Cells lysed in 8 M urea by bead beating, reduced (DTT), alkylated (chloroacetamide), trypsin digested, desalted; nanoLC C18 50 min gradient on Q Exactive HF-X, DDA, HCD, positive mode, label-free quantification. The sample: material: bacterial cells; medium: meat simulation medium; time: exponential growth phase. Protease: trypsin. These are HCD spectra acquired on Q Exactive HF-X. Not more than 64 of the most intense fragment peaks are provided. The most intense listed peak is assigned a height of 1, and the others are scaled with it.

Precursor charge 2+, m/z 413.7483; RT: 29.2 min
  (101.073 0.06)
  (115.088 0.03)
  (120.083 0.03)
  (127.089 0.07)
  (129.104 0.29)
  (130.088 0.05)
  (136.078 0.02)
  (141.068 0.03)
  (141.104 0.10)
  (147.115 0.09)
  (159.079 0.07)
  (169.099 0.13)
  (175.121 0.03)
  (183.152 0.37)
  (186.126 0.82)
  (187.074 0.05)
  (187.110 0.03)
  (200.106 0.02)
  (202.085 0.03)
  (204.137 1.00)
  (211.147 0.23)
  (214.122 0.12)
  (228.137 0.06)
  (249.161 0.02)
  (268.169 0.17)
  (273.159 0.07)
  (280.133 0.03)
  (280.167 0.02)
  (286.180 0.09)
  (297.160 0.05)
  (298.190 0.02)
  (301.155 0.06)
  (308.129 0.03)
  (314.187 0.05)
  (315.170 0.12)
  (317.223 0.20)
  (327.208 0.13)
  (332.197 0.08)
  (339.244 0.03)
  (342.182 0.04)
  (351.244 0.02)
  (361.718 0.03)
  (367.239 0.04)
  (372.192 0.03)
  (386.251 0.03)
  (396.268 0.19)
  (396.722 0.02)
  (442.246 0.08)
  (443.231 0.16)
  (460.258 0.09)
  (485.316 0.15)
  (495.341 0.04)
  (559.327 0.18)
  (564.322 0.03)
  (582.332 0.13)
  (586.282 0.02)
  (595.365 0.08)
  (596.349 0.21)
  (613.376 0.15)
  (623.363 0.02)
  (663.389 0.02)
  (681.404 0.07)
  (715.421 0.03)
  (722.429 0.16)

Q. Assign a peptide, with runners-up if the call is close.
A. NVQAPIGK [highly likely, 95%]

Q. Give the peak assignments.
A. {"y(1)": 147.115, "y(2)": 204.137, "y(3)": 317.223, "y(5)": 485.316, "y(6)": 613.376, "b(2)": 214.122, "b(3)": 342.182, "b(6)": 623.363, "y(1)-H2O": 129.104, "y(1)-NH3": 130.088, "y(2)-NH3": 187.110, "y(4)-H2O": 396.268, "y(6)-NH3": 596.349, "a(2)": 186.126, "a(3)": 314.187, "a(6)": 595.365, "internal-AP-CO": 141.104, "internal-AP": 169.099, "internal-PI-CO": 183.152, "internal-QA": 200.106, "internal-PI": 211.147, "internal-VQ": 228.137, "internal-PIG": 268.169, "internal-QAP": 297.160, "immonium Q": 101.073}

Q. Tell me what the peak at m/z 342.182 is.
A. That peak, m/z 342.182, is b(3): the first 3 residues (NVQ), charge 1+.

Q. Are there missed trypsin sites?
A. Missed sites: 0.